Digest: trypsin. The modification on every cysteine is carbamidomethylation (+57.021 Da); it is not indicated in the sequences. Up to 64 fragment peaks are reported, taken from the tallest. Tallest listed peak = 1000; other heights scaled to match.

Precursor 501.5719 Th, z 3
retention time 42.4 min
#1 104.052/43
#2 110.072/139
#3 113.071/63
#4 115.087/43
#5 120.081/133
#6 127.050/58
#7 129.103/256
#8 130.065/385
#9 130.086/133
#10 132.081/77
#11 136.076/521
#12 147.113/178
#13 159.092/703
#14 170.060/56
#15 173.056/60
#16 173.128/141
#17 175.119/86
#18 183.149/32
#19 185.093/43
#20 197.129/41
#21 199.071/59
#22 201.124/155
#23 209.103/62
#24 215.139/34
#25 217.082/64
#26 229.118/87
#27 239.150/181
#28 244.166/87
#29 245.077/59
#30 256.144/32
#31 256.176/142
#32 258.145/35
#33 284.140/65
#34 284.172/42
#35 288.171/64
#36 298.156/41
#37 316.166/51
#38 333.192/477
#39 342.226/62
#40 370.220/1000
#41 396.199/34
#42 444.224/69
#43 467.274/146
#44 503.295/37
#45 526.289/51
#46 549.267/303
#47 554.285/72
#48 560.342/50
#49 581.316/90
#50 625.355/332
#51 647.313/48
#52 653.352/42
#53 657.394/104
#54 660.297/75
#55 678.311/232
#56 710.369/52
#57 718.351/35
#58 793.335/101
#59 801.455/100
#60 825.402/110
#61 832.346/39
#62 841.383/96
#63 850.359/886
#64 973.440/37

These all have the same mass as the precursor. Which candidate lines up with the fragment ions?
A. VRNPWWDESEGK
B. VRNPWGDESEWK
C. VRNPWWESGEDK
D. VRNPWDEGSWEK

The peptide is VRNPWGDESEWK (B). Compare the matched b and y ions: 6 for A, 12 for B, 6 for C and 7 for D.

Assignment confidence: 99%
What each peak is:
b2-NH3²⁺ 120.081
y1-H2O 129.103
y1-NH3 130.086
y1 147.113
immonium W 159.092
int(GD) 173.056
int(ES-H2O) 199.071
int(ES) 217.082
b2-NH3 239.150
int(DE) 245.077
int(PW-CO) 256.144
b2 256.176
int(PW) 284.140
y2-NH3 316.166
y2 333.192
a3 342.226
b3 370.220
y3-H2O 444.224
b4 467.274
y4 549.267
int(RNPW) 554.285
a5 625.355
b5 653.352
y5-H2O 660.297
y5 678.311
b6 710.369
y6 793.335
b7 825.402
y7-H2O 832.346
y7 850.359